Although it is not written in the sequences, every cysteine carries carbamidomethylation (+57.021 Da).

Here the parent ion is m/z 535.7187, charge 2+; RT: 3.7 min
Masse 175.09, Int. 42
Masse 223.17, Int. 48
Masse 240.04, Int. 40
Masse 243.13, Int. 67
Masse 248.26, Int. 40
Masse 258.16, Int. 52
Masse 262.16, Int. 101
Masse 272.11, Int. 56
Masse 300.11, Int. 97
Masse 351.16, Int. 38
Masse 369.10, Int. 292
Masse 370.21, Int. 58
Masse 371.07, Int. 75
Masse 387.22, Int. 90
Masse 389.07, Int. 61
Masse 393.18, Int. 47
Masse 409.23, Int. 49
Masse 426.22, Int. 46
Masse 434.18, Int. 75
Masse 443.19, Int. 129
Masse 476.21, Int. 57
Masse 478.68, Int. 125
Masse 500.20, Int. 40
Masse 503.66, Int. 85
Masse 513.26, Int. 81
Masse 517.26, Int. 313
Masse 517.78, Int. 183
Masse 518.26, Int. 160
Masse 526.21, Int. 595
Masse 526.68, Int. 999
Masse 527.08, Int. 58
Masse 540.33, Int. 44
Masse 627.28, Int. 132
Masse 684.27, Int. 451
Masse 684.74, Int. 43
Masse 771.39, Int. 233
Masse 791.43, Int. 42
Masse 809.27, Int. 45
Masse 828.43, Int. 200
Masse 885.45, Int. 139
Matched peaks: 175.09 y1+ +R | 262.16 y2+ +S | 393.18 y3+ +M | 540.33 y4+ +M(ox) | 627.28 y5+ +S | 684.27 y6+ +G | 771.39 y7+ +S | 828.43 y8+ +G | 885.45 y9+ +G | 443.19 y9++ | 478.68 y10++ +A | 243.13 b4+ | 300.11 b5+ +G | 387.22 b6+ +S | 809.27 b10+ | 369.10 b6-H2O+ | 426.22 b7-H2O+ | 513.26 b8-H2O+ | 791.43 b10-H2O+ | 272.11 a5+ | 526.68 precursor-H2O++ | 370.21 b6-H2O+ isotope
First choice: GGAGGSGSM(ox)MSR (confidence 0.55); else GGAGGSGSMM(ox)SR (confidence 0.45)
The site of the modification is ambiguous.
Organism: Prymnesium parvum
Measured neutral mass: 1069.423 Da

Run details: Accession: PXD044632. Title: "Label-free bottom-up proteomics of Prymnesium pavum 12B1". Sampled organism(s): Prymnesium parvum. Sample details: strain: 12B1; material: lyophilized cell pellet; extract: tryptic peptides (urea/SDS lysate). The digest was prepared with trypsin. Acquisition: CID on Orbitrap Fusion. Expect fragment mass errors of up to 0.5 m/z.